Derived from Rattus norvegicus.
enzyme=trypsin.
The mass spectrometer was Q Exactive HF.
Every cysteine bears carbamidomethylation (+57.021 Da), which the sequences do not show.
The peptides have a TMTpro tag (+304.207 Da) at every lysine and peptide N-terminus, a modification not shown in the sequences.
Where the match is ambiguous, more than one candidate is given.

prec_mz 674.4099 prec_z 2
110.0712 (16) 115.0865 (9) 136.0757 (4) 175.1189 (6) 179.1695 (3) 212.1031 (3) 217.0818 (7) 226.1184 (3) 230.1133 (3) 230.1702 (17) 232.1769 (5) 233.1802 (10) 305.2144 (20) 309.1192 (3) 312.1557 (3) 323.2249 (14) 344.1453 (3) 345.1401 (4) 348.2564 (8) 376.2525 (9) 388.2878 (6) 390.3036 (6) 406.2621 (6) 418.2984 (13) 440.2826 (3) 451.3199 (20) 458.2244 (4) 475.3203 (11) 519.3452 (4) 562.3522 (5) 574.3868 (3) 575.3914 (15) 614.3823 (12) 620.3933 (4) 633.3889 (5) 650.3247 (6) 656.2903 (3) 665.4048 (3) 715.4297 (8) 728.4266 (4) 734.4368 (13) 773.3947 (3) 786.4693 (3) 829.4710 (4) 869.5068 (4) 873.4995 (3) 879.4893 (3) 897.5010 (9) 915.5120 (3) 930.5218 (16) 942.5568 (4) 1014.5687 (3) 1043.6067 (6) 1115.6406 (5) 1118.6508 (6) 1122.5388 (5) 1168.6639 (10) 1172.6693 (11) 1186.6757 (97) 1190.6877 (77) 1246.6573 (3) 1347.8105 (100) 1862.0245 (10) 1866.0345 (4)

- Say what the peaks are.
  y1 +K = 451.3199, y2 +Y = 614.3823, y3 +T = 715.4297, y4 +A = 786.4693, y5 +S = 873.4995, y6 +G = 930.5218, b1 +I = 418.2984, b2 +G = 475.3203, b3 +S = 562.3522, b4 +A = 633.3889, b5 +T = 734.4368, b6 +Y = 897.5010, b6-H2O = 879.4893, a1 = 390.3036, a6 = 869.5068, precursor-H2O 2+ = 665.4048, precursor = 1347.8105, Imm-Y = 136.0757, tag ion = 305.2144

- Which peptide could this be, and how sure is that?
  IGSATYK, high

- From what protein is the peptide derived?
  Glyoxylate reductase/hydroxypyruvate reductase (Grhpr, A0A8J8XIM5), residues 338 to 344.

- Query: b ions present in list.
  b1, b2, b3, b4, b5 and b6.

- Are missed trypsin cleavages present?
  No missed sites.

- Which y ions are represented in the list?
  y1, y2, y3, y4, y5 and y6.